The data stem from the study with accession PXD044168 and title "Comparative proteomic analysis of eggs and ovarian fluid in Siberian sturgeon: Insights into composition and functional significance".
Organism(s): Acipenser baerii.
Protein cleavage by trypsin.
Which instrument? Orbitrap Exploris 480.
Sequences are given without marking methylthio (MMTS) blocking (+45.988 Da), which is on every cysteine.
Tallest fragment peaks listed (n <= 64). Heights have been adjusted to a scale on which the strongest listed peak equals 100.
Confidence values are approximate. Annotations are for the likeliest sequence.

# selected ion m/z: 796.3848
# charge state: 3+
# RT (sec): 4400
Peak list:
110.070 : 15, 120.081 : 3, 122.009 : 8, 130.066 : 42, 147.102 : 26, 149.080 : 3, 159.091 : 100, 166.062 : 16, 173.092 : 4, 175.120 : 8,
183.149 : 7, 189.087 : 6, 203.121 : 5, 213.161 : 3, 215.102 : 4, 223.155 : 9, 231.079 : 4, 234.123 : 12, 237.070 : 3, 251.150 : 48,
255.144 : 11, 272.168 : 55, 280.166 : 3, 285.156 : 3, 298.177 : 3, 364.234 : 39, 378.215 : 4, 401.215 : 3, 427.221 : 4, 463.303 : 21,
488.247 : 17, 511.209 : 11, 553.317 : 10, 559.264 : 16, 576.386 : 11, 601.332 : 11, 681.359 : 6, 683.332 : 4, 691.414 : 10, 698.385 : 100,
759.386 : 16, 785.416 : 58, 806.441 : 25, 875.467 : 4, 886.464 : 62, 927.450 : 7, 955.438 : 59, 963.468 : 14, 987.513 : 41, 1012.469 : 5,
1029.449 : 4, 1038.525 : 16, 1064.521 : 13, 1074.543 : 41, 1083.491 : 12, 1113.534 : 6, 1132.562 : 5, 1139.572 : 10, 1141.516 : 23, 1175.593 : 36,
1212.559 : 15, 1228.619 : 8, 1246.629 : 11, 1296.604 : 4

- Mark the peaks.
  immonium W	159.091
y6	698.385
y8	886.464
b8	955.438
y7	785.416
y2	272.168
b2	251.150
y10	1074.543
y9	987.513
b3	364.234
y11	1175.593
b7	806.441
b9	1141.516
b4	463.303
y4	488.247
b10	1212.559
immonium H	110.070
y5	601.332
y12	1246.629
b5	576.386
y2-17	255.144
b6	691.414
a2	223.155
y1	175.120
y12-18	1228.619
a8	927.450
int(TS)	189.087
y6-17	681.359
int(AT)	173.092
int(PLSE)	427.221
y3	401.215
int(LV)	213.161
int(SPL-18)	280.166
int(SPL)	298.177

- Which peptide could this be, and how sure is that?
  IHLVLDDCWATSTTSPLSEPR
How sure: 99%

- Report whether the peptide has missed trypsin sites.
  No missed sites.

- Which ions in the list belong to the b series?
  b2, b3, b4, b5, b6, b7, b8, b9 and b10.

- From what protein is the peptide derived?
  Zona pellucida sperm-binding protein 4 (ZP4, A0AAD8G097, Acipenser oxyrinchus), residues 385 to 405.

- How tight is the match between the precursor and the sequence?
  From the calculated m/z, 796.3838, an error of +1.2 ppm follows.